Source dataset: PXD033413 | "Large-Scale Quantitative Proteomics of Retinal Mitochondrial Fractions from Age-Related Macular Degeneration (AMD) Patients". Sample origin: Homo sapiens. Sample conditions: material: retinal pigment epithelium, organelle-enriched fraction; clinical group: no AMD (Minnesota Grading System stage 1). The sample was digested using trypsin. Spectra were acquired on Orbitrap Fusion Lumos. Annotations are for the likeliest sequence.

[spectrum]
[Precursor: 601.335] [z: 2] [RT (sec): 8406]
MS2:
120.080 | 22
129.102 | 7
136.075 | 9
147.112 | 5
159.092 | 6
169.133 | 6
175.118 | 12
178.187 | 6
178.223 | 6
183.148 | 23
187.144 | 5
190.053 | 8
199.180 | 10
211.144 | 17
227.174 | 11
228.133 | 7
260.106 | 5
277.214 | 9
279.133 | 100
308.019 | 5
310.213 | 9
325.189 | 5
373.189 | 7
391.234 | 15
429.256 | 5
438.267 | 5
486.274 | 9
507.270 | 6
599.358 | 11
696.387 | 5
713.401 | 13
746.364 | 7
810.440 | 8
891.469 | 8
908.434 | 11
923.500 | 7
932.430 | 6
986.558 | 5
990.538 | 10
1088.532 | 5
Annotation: 279.133 y2; 227.174 b2; 486.274 b4; 599.358 b5; 713.401 b6; 199.180 a2; 183.148 int(PL-CO); 211.144 int(PL); 228.133 int(IN); 260.106 int(MQ); 325.189 int(INP); 373.189 int(LMQ); 438.267 int(INPL); 136.075 imm(Y)
Possible peptides:
  LLMQINPLPY | 99%
Modified residues: none
Calculated monoisotopic mass: 1200.6577 Da
Matched intensity: 53%
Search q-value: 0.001
Measured neutral mass: 1200.655 Da